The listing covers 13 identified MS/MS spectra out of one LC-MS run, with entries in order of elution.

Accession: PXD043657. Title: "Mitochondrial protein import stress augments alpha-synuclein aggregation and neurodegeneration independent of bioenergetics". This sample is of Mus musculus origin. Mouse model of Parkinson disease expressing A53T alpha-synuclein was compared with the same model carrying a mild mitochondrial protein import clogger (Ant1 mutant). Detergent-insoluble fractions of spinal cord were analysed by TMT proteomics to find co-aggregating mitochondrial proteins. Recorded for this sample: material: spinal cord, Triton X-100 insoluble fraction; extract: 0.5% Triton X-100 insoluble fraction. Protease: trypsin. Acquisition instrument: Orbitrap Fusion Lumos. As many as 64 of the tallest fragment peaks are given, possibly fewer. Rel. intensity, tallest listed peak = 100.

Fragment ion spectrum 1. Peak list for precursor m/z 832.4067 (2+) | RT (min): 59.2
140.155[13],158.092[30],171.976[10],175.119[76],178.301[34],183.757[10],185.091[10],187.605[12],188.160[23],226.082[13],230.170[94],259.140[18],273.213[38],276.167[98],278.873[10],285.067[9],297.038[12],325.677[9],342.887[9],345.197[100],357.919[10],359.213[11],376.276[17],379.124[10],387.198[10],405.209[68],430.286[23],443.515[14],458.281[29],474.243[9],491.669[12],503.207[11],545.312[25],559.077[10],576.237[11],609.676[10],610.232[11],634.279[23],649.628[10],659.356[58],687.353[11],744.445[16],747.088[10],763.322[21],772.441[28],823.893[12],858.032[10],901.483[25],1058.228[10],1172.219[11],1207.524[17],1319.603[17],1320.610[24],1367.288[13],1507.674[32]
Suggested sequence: [TMT6plex]-DISNLEENDETR, 0.99
Backbone bonds with an ion: 10 of 11 | Source protein: Sodium-dependent neutral amino acid transporter SLC6A17 (Slc6a17, Q8BJI1) | Protein positions: 663-674
Fragment ions: 345.197 [b1], 276.167 [y2], 230.170 [intact tag], 175.119 [y1], 405.209 [y3], 659.356 [b4], 158.092 [y1-NH3], 458.281 [b2], 772.441 [b5], 545.312 [b3], 901.483 [b6], 1320.610 [y11 iso1], 430.286 [a2], 634.279 [y5], 763.322 [y6], 259.140 [y2-NH3], 1319.603 [y11], 744.445 [a5], 823.893 [parent-NH3^2], 503.207 [y4-NH3], 387.198 [y3-H2O]

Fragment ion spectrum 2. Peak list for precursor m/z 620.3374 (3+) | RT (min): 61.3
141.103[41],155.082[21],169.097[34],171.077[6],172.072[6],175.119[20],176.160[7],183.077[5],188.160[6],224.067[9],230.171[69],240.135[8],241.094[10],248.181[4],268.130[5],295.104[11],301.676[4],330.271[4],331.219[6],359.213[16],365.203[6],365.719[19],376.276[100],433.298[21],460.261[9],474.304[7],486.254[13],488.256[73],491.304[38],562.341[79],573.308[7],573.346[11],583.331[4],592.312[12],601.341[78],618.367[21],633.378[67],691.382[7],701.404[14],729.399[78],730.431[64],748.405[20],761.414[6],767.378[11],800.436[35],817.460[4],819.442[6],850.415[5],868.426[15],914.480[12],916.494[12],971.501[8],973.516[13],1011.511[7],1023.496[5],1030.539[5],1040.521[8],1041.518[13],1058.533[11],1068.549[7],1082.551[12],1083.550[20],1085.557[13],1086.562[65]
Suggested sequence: [TMT6plex]-EELQANGSAPAADK[TMT6plex], 0.99
Backbone bonds with an ion: 13 of 13 | Source protein: Myristoylated alanine-rich C-kinase substrate (Marcks, P26645) | Protein positions: 56-69
Fragment ions: 376.276 [y1], 562.341 [y3], 729.399 [b4], 601.341 [b3], 488.256 [b2], 230.171 [intact tag], 633.378 [y4], 730.431 [y5], 141.103 [internal AP-CO], 491.304 [y2], 800.436 [b5], 169.097 [internal AP], 365.719 [y5^2], 359.213 [b1], 701.404 [a4], 914.480 [b6], 573.346 [a3], 1058.533 [b8], 460.261 [a2], 1040.521 [b8-H2O], 971.501 [b7], 240.135 [internal APA], 172.072 [internal NG], 331.219 [a1], 1030.539 [a8], 583.331 [b3-H2O]
Likely also present: [TMT6plex]-SYASETVVR/2 at m/z 620.84, with 175.119 [y1], 474.304 [y4], 761.414 [y7], 767.378 [b5], 868.426 [b6]

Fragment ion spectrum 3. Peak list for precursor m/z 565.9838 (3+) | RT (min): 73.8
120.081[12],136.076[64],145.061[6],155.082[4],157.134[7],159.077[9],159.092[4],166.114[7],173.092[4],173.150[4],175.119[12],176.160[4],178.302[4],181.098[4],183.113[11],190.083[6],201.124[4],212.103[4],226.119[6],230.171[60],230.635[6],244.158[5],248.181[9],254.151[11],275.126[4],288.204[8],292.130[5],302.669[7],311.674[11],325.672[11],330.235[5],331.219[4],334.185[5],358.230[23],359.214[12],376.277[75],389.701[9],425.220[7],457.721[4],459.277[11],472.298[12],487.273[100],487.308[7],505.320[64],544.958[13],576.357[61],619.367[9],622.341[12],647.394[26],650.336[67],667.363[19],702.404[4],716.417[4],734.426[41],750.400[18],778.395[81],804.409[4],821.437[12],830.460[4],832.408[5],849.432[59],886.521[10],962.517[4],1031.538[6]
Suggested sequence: [TMT6plex]-QEYQALSAAEK[TMT6plex], 0.99
Backbone bonds with an ion: 10 of 10 | Source protein: Small ribosomal subunit protein mS27 (Mrps27, Q8BK72) | Protein positions: 403-413
Fragment ions: 487.273 [b2], 778.395 [b4], 376.277 [y1], 650.336 [b3], 136.076 [Y immonium], 505.320 [y2], 576.357 [y3], 230.171 [intact tag], 849.432 [b5], 734.426 [y5], 647.394 [y4], 358.230 [b1], 750.400 [a4], 622.341 [a3], 821.437 [a5], 183.113 [internal LS-H2O], 459.277 [a2], 159.077 [internal SA], 487.308 [y2-H2O], 1031.538 [b7-H2O], 832.408 [b5-NH3], 330.235 [a1], 244.158 [y2-H2O^2], 292.130 [internal YQ], 962.517 [b6], 201.124 [internal LS], 716.417 [y5-H2O]

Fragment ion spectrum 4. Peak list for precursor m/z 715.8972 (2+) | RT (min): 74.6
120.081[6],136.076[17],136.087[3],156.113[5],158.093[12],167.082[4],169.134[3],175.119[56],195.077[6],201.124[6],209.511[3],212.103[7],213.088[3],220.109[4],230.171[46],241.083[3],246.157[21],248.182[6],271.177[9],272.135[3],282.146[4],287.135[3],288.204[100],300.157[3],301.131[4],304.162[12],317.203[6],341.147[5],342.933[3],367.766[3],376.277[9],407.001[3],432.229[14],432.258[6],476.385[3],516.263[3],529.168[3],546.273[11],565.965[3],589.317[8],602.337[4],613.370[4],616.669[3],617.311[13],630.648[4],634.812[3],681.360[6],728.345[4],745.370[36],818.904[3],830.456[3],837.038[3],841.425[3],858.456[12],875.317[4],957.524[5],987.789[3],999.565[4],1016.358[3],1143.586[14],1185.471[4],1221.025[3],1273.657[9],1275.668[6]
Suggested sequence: [TMT6plex]-SDNAQIVADIR, 0.99
Backbone bonds with an ion: 9 of 10 | Source protein: DNA-binding protein SMUBP-2 (Ighmbp2, P40694) | Protein positions: 286-296
Fragment ions: 288.204 [y2], 175.119 [y1], 230.171 [intact tag], 745.370 [b5], 432.229 [b2], 1143.586 [b9], 617.311 [b4], 858.456 [b6], 158.093 [y1-NH3], 546.273 [b3], 271.177 [y2-NH3], 589.317 [a4], 317.203 [b1], 957.524 [b7], 728.345 [b5-NH3], 999.565 [y9], 841.425 [b6-NH3], 830.456 [a6], 300.157 [internal ADI]

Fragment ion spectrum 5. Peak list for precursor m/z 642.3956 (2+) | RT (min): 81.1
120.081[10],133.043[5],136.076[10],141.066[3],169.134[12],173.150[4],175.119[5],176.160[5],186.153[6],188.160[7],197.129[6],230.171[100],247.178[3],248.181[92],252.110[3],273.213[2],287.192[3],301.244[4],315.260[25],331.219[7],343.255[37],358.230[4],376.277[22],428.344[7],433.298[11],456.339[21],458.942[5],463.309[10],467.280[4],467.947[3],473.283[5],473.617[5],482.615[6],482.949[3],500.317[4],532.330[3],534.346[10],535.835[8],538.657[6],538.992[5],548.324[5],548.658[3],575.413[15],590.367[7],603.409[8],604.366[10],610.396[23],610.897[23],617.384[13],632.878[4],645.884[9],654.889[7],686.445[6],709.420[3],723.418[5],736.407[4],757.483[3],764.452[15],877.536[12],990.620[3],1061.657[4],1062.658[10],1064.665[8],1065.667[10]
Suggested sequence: [TMT6plex]-IIFM[Oxidation]ASK[TMT6plex], 0.98
Backbone bonds with an ion: 6 of 6
Fragment ions: 230.171 [intact tag], 343.255 [b1], 315.260 [a1], 610.897 [parent-CH4SO^2 iso1], 610.396 [parent-CH4SO^2], 376.277 [y1], 456.339 [b2], 575.413 [a3], 764.452 [y5-CH4SO], 617.384 [y4-CH4SO], 877.536 [y6-CH4SO], 463.309 [y2], 120.081 [F immonium], 534.346 [y3], 603.409 [b3], 428.344 [a2], 686.445 [b4-CH4SO], 757.483 [b5-CH4SO]

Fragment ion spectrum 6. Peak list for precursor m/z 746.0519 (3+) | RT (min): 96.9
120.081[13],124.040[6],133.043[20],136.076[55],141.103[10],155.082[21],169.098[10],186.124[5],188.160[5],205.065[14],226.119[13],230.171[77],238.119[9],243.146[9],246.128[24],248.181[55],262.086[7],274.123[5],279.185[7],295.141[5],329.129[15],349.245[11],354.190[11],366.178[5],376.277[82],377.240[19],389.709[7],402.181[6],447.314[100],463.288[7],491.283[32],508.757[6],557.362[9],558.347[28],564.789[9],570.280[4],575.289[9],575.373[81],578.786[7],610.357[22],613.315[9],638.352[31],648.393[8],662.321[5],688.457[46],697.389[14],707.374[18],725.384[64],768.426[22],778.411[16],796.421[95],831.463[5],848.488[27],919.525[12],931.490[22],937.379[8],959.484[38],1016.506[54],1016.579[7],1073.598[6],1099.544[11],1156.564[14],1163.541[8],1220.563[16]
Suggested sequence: [TMT6plex]-FNFSAYGM[Oxidation]GPAC[Carbamidomethyl]LQAK[TMT6plex], 0.99
Backbone bonds with an ion: 15 of 15 | Source protein: Glycine receptor subunit alpha-1 (Glra1, Q64018) | Protein positions: 370-385
Fragment ions: 447.314 [y2], 796.421 [b5], 376.277 [y1], 575.373 [y3], 230.171 [intact tag], 725.384 [b4], 136.076 [Y immonium], 1016.506 [b7], 688.457 [y4], 959.484 [b6], 491.283 [b2], 638.352 [b3], 558.347 [y3-NH3], 848.488 [y5], 246.128 [internal C[Carbamidomethyl]L-CO], 768.426 [a5], 610.357 [a3], 931.490 [a6], 155.082 [internal GP], 133.043 [C(cam) immonium], 377.240 [b1], 707.374 [b4-H2O], 778.411 [b5-H2O], 1220.563 [b9], 329.129 [internal PAC[Carbamidomethyl]], 697.389 [a4], 205.065 [internal GM[Oxidation]], 1156.564 [b9-CH4SO], 226.119 [internal GPA], 120.081 [F immonium], 919.525 [y6], 1099.544 [b8-CH4SO], 349.245 [a1], 141.103 [internal PA-CO], 169.098 [internal PA], 557.362 [y3-H2O], 1163.541 [b8], 463.288 [a2], 1016.579 [y7], 262.086 [internal GM[Oxidation]G], 1073.598 [y8], 402.181 [internal C[Carbamidomethyl]LQ], 274.123 [internal C[Carbamidomethyl]L], 831.463 [y5-NH3]

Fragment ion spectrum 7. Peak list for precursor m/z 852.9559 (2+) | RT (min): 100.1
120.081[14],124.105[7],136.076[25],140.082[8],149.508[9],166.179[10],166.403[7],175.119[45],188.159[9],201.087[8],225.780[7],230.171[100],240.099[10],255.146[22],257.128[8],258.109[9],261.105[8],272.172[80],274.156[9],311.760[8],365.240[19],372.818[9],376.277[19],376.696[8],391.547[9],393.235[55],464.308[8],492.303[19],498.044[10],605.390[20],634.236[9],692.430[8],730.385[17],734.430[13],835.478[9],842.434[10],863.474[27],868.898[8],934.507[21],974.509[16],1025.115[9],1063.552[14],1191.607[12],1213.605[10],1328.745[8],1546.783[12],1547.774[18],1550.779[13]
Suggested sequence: [TMT6plex]-YVLEEAEQLEPR, 0.99
Backbone bonds with an ion: 10 of 11 | Source protein: Pre-mRNA-splicing factor 38A (Prpf38a, Q4FK66) | Protein positions: 169-180
Fragment ions: 230.171 [intact tag], 272.172 [y2], 393.235 [b1], 175.119 [y1], 863.474 [b5], 136.076 [Y immonium], 255.146 [y2-NH3], 934.507 [b6], 605.390 [b3], 492.303 [b2], 365.240 [a1], 1063.552 [b7], 734.430 [b4], 1191.607 [b8], 842.434 [y7], 1213.605 [y10], 240.099 [internal EQ-H2O], 258.109 [internal EQ], 835.478 [a5], 201.087 [internal EA], 464.308 [a2]

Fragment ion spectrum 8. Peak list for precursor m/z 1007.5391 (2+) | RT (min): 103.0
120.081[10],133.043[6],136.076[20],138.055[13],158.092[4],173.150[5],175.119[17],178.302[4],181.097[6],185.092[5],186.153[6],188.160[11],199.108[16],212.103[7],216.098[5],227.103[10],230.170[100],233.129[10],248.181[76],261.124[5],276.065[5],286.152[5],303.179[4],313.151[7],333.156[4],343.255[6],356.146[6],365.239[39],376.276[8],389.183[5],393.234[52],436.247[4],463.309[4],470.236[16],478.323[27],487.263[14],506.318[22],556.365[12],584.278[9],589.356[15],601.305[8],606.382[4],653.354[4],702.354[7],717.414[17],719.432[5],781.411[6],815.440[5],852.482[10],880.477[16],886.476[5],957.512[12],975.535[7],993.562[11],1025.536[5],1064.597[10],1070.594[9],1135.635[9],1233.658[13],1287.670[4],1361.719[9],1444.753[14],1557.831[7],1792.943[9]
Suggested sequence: [TMT6plex]-YIM[Oxidation]QYIAAITNPSQR, 0.99
Backbone bonds with an ion: 13 of 14 | Source protein: Unconventional myosin-Id (Myo1d, Q5SYD0) | Protein positions: 114-128
Fragment ions: 230.170 [intact tag], 393.234 [b1], 365.239 [a1], 478.323 [a2], 506.318 [b2], 136.076 [Y immonium], 717.414 [b4-CH4SO], 175.119 [y1], 470.236 [y4-NH3], 880.477 [b5-CH4SO], 589.356 [b3-CH4SO], 487.263 [y4], 1444.753 [y13-CH4SO], 1233.658 [y11], 957.512 [y9], 993.562 [b6-CH4SO], 1064.597 [b7-CH4SO], 1135.635 [b8-CH4SO], 1361.719 [y12], 584.278 [y5-NH3], 1070.594 [y10], 601.305 [y5], 313.151 [internal TNP], 1557.831 [y14-CH4SO], 975.535 [parent-CH4SO^2], 702.354 [y6], 781.411 [b4], 286.152 [y2-NH3], 815.440 [y7], 886.476 [y8], 389.183 [internal IM[Oxidation]Q], 158.092 [y1-NH3], 303.179 [y2], 653.354 [b3]

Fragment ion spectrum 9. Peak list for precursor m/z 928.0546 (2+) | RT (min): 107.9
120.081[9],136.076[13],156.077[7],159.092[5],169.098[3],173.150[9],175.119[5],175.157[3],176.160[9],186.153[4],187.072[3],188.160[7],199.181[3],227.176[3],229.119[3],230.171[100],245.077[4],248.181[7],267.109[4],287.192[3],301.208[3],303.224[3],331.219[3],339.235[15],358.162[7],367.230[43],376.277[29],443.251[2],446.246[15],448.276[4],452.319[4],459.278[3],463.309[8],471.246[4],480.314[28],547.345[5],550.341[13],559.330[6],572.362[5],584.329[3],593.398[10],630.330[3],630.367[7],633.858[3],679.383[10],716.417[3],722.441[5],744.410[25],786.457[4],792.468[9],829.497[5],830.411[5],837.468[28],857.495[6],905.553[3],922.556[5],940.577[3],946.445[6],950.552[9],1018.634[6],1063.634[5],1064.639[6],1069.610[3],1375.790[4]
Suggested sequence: [TMT6plex]-HLIEDLIIESSK[TMT6plex], 0.99
Backbone bonds with an ion: 11 of 11 | Source protein: Dematin (Dmtn, Q9WV69) | Protein positions: 161-172
Fragment ions: 230.171 [intact tag], 367.230 [b1], 376.277 [y1], 480.314 [b2], 837.468 [b5], 339.235 [a1], 550.341 [y3], 679.383 [y4], 593.398 [b3], 792.468 [y5], 950.552 [b6], 463.309 [y2], 358.162 [internal IED], 1018.634 [y7], 1064.639 [b7 iso1], 722.441 [b4], 1063.634 [b7], 922.556 [a6], 471.246 [internal LIED], 452.319 [a2], 1375.790 [y10], 905.553 [y6], 443.251 [internal IIES]

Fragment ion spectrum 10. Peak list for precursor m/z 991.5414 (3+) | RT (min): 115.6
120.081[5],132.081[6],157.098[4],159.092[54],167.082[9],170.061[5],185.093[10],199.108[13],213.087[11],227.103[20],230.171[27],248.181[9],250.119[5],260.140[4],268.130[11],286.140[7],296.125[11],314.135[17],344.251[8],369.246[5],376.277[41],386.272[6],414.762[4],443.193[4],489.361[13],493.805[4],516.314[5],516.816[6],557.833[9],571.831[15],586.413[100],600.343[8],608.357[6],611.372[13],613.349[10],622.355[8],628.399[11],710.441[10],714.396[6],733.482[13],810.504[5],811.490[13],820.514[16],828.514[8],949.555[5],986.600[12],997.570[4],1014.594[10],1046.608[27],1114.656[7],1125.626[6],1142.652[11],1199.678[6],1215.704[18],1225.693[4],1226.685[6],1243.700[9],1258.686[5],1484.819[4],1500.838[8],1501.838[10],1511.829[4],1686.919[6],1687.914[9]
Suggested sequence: [TMT6plex]-RLEVTWQTPSTWPDPESFPLK[TMT6plex], 0.99
Backbone bonds with an ion: 15 of 20 | Source protein: Ciliary neurotrophic factor receptor subunit alpha (Cntfr, O88507) | Protein positions: 221-241
Fragment ions: 586.413 [y3], 159.092 [W immonium], 376.277 [y1], 1046.608 [y7], 230.171 [intact tag], 227.103 [internal PE], 1215.704 [a8], 314.135 [internal PES], 820.514 [y5], 571.831 [b7^2], 733.482 [y4], 199.108 [internal TP], 489.361 [y2], 611.372 [b3-NH3], 811.490 [b5-NH3], 986.600 [a6], 268.130 [internal TPS-H2O], 213.087 [internal PD], 296.125 [internal PES-H2O], 1142.652 [b7], 628.399 [b3], 1014.594 [b6], 185.093 [internal PS], 613.349 [b8-H2O^2], 710.441 [b4-NH3], 1243.700 [b8], 167.082 [internal PS-H2O], 622.355 [b8^2], 828.514 [b5], 1114.656 [a7], 286.140 [internal TPS], 1125.626 [b7-NH3], 1226.685 [b8-NH3], 714.396 [b10^2], 386.272 [b1], 810.504 [b5-H2O], 120.081 [F immonium], 949.555 [y6], 1258.686 [y9], 414.762 [b5^2], 997.570 [b6-NH3], 1225.693 [b8-H2O], 157.098 [internal PS-CO]

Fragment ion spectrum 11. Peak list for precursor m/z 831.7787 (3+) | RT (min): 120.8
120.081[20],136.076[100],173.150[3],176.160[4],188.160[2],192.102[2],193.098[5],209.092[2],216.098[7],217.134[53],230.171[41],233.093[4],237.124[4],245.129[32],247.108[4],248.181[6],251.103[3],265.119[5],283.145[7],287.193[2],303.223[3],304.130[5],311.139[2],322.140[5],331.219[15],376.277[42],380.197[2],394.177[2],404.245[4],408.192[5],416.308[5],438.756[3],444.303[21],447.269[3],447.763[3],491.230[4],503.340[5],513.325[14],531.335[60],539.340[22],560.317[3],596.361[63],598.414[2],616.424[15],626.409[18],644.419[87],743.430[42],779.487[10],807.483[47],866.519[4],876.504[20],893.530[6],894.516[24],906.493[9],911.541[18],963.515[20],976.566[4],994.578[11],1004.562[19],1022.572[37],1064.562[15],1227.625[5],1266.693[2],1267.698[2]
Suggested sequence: [TMT6plex]-TLSLYSQPFYTGYFGYK[TMT6plex], 0.99
Backbone bonds with an ion: 15 of 16 | Source protein: TNF receptor-associated factor 3 (Traf3, Q60803) | Protein positions: 436-452
Fragment ions: 136.076 [Y immonium], 644.419 [b4], 596.361 [y3], 531.335 [b3], 217.134 [internal PF-CO], 807.483 [b5], 376.277 [y1], 743.430 [y4], 230.171 [intact tag], 1022.572 [b7], 245.129 [internal PF], 894.516 [b6], 539.340 [y2], 444.303 [b2], 963.515 [y6], 876.504 [b6-H2O], 120.081 [F immonium], 1004.562 [b7-H2O], 626.409 [b4-H2O], 616.424 [a4], 331.219 [b1], 1064.562 [y7], 513.325 [b3-H2O], 994.578 [a7], 779.487 [a5], 906.493 [y5], 283.145 [internal FY-CO], 216.098 [internal SQ], 408.192 [internal PFY], 265.119 [internal YT], 322.140 [internal YTG], 1227.625 [y8], 304.130 [internal YTG-H2O], 416.308 [a2], 503.340 [a3], 233.093 [internal YS-H2O], 866.519 [a6], 247.108 [internal YT-H2O], 237.124 [internal YT-CO], 303.223 [a1], 251.103 [internal YS], 1267.698 [b9 iso1], 311.139 [internal FY], 1266.693 [b9]

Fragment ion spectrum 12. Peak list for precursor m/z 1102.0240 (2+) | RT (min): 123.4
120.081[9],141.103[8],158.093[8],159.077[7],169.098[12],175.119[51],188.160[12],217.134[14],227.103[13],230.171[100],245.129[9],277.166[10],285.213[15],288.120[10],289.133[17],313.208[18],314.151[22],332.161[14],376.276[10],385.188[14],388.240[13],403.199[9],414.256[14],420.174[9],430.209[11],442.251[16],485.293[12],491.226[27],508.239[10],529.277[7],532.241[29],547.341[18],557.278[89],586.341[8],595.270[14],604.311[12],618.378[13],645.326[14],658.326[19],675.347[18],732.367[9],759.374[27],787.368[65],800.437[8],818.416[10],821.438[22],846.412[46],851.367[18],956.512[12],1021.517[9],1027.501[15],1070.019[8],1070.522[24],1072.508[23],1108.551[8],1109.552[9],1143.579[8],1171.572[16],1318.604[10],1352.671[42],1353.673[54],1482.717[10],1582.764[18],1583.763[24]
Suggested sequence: [TMT6plex]-M[Oxidation]EDTEPFSAELLSAMMR, 0.99
Backbone bonds with an ion: 8 of 16 | Source protein: Guanine nucleotide-binding protein G(o) subunit alpha (Gnao1, P18872) | Protein positions: 114-130
Fragment ions: 230.171 [intact tag], 557.278 [b3-CH4SO], 787.368 [b5-CH4SO], 1353.673 [y12 iso1], 175.119 [y1], 1352.671 [y12], 1583.763 [y14 iso1], 821.438 [y7], 658.326 [b4-CH4SO], 1582.764 [y14], 851.367 [b5], 289.133 [y2-NH3], 442.251 [b2-CH4SO], 595.270 [y5], 1318.604 [b10-CH4SO], 508.239 [y4], 420.174 [y3-NH3], 1021.517 [y9], 120.081 [F immonium], 1109.552 [y10 iso1], 1108.551 [y10], 1070.019 [parent-CH4SO^2], 158.093 [y1-NH3]

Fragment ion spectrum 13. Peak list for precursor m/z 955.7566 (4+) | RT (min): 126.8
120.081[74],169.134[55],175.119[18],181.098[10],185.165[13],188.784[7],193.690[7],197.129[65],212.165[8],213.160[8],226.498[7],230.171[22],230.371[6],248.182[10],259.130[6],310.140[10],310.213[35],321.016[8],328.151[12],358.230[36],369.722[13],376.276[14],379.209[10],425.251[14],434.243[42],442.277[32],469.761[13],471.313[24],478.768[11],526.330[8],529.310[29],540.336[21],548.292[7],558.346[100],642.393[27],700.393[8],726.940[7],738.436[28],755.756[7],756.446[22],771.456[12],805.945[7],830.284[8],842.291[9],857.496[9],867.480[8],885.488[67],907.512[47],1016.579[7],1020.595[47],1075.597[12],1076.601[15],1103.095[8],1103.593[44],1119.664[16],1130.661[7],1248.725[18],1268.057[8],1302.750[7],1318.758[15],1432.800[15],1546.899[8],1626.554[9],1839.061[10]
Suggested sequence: [TMT6plex]-QLSPTEAFPVLVGDMDNSGSLNAQVIHQLSPGLR, 0.90
Backbone bonds with an ion: 15 of 33 | Source protein: Mitochondrial import receptor subunit TOM40 homolog (Tomm40, Q9QYA2) | Protein positions: 140-173
Fragment ions: 558.346 [b3], 120.081 [F immonium], 885.488 [b6], 197.129 [internal PV], 169.134 [internal PV-CO], 1020.595 [y9], 907.512 [y8], 1103.593 [b8], 358.230 [b1], 310.213 [internal PVL], 442.277 [y4], 529.310 [y5], 738.436 [b5-H2O], 642.393 [y6], 471.313 [b2], 756.446 [b5], 230.171 [intact tag], 540.336 [b3-H2O], 175.119 [y1], 1119.664 [y10], 1318.758 [y12], 1432.800 [y13], 1076.601 [a8 iso1], 425.251 [y4-NH3], 185.165 [internal VL-CO], 1075.597 [a8], 328.151 [internal PTE], 310.140 [internal PTE-H2O], 379.209 [internal IHQ], 857.496 [a6], 867.480 [b6-H2O], 213.160 [internal VL]